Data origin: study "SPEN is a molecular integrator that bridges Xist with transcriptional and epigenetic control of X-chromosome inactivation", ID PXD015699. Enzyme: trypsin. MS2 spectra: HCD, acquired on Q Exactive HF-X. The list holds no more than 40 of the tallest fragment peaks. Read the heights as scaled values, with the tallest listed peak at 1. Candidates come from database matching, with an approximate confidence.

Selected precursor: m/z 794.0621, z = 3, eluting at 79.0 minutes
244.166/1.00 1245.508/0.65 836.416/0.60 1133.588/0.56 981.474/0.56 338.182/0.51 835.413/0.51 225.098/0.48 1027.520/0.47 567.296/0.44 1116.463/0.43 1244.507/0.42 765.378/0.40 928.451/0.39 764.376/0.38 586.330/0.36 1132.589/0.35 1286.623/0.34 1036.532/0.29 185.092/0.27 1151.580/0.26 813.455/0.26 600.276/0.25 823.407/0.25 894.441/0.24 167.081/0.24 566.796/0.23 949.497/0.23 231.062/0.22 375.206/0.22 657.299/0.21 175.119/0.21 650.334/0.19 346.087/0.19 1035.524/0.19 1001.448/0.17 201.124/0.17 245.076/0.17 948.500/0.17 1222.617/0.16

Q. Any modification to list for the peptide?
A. No modifications to list.

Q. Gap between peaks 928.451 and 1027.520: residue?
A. That is a gap of 99.069, so it matches valine (V) (residue mass 99.068).

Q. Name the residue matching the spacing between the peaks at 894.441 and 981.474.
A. A gap of 87.033 fits serine (S), residue mass 87.032.

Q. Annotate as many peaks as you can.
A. [(175.119, "y1 +R"), (338.182, "y2 +Y"), (823.407, "y6"), (894.441, "y7 +A"), (981.474, "y8 +S"), (1151.580, "y10 +GL"), (1222.617, "y11 +A"), (928.451, "b7"), (1027.520, "b8 +V"), (1286.623, "b11 +MAG"), (836.416, "b15^2"), (201.124, "a2")]

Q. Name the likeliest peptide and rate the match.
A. DLWRIEDVMAGLSANKENYR
Estimated probability: 0.99

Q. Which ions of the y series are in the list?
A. y1, y2, y6, y7, y8, y10 and y11.